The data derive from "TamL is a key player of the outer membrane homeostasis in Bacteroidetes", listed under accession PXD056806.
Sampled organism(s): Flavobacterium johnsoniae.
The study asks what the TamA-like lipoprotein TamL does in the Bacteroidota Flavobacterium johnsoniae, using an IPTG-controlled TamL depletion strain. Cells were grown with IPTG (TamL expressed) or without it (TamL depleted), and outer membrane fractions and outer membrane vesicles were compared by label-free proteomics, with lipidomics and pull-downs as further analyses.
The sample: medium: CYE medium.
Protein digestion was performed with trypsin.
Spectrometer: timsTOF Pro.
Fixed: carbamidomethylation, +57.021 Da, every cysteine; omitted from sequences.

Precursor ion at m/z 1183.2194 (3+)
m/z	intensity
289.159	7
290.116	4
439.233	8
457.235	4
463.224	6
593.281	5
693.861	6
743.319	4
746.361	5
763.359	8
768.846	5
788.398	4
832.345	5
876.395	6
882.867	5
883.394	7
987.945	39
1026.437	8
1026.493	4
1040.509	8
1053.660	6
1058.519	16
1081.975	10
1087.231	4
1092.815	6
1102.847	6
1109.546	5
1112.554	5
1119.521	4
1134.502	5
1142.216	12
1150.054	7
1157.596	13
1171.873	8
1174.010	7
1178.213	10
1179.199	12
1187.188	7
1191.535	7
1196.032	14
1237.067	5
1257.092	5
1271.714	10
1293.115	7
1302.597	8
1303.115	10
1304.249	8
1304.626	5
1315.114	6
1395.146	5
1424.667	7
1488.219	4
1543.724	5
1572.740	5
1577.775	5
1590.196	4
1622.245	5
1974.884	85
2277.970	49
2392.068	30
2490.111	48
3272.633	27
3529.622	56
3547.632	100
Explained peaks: 289.159: y(3) +GGR | 463.224: y(5) +SS | 763.359: y(8) +TAQ | 768.846: y(16)++ | 882.867: y(18)++ +NN | 1974.884: y(20) +PI | 987.945: y(20)++ | 1081.975: y(22)++ +GM | 2277.970: y(23) +D | 1196.032: y(24)++ +I | 2490.111: y(25) +V | 457.235: b(5) | 832.345: b(8) +N(deam)EM | 1058.519: b(10) +LI | 1157.596: b(11) +V | 1237.067: y(25)-NH3++ | 1293.115: y(26)-H2O++ | 439.233: b(5)-H2O | 1040.509: b(10)-H2O | 3547.632: prec
Putative peptide: AIGQSN(deam)EMLIVIDGMPINNGNNTNDGTTAQSSGGR
Conf.: fair, 75%